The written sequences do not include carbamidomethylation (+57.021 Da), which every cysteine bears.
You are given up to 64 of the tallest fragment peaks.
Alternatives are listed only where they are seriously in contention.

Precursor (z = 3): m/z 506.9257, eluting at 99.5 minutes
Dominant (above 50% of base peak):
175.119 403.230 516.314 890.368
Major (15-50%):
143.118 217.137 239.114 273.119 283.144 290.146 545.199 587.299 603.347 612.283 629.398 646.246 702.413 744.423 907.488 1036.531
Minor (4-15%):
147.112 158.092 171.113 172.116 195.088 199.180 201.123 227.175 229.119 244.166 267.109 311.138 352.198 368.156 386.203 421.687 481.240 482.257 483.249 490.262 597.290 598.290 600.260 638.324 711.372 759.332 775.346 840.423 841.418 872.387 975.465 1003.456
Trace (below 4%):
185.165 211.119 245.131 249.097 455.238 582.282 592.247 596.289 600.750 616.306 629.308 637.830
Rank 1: MLTHEYDLLIDR 99%
PTMs: none | Formula: C67H107N17O21S | Monoisotopic mass: 1517.7548 Da | Source protein: Nicotinate-nucleotide adenylyltransferase (Bd2547, Q6MK64) | Protein positions: 81-92 | Organism: Bdellovibrio bacteriovorus | Stretches of unproven order: M1-L2
Fragment matches: 158.092 -> y1-NH3, 175.119 -> y1, 199.180 -> internal-LL-CO, 201.123 -> internal-DL-CO, 211.119 -> internal-TH-CO, 217.137 -> a2, 227.175 -> internal-LL, 229.119 -> internal-DL, 239.114 -> internal-TH, 245.131 -> b2, 249.097 -> internal-HE-H2O, 267.109 -> internal-HE, 273.119 -> y2-NH3, 290.146 -> y2, 352.198 -> internal-LTH, 368.156 -> internal-THE, 386.203 -> y3-NH3, 403.230 -> y3, 481.240 -> internal-LTHE, 516.314 -> y4, 545.199 -> internal-HEYD, 587.299 -> y9^2, 612.283 -> b5, 629.308 -> y10-NH3^2, 629.398 -> y5, 744.423 -> y6, 775.346 -> b6, 890.368 -> b7, 907.488 -> y7, 975.465 -> a8, 1003.456 -> b8, 1036.531 -> y8

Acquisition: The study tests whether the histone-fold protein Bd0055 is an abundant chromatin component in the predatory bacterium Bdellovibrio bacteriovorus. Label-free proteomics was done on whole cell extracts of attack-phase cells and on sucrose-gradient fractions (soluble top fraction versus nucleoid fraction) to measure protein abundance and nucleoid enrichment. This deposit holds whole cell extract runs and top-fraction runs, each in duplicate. Conditions of this sample: organism: Bdellovibrio bacteriovorus; material: cells; extract: whole cell extract; method: Q Exactive, HCD, 120 min gradient. Digest: trypsin. Fragment ions were generated by HCD.